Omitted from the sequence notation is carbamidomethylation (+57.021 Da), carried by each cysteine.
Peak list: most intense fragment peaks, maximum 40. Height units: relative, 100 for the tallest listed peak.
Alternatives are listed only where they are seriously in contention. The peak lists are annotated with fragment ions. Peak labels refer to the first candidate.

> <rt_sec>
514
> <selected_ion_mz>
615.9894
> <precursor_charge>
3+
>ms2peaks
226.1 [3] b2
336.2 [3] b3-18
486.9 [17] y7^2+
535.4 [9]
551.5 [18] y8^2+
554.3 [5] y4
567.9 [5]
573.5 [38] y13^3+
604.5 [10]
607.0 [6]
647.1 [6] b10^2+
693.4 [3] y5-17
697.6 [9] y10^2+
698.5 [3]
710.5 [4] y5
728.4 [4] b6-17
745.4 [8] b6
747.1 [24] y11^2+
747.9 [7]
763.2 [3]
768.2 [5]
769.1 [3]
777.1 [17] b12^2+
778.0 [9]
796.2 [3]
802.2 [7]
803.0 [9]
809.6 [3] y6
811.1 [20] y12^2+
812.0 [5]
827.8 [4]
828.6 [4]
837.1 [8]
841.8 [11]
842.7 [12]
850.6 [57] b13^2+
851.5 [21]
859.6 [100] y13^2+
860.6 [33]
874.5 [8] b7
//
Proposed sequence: KPQVYEEYVRPYFK, probability 99%
Modifications: none | Elemental formula: C89H128N20O23 | Calculated mass: 1844.9461 Da | Precursor error: +0.1 ppm | Share of listed intensity explained: 66% | Cleavages seen: 11 of 13 | Neutral mass: 1844.946 Da | Stretches of unproven order: Y5-E6, P11-Y12

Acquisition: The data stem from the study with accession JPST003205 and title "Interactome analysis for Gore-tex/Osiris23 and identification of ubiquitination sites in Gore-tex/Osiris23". Sample species: Drosophila melanogaster. Sample details: strain: Schneider 2 (S2) cells; material: cultured cells; medium: Sf-900II serum-free medium. Protease: trypsin. MS2 resolution: low (0.5 m/z tolerance).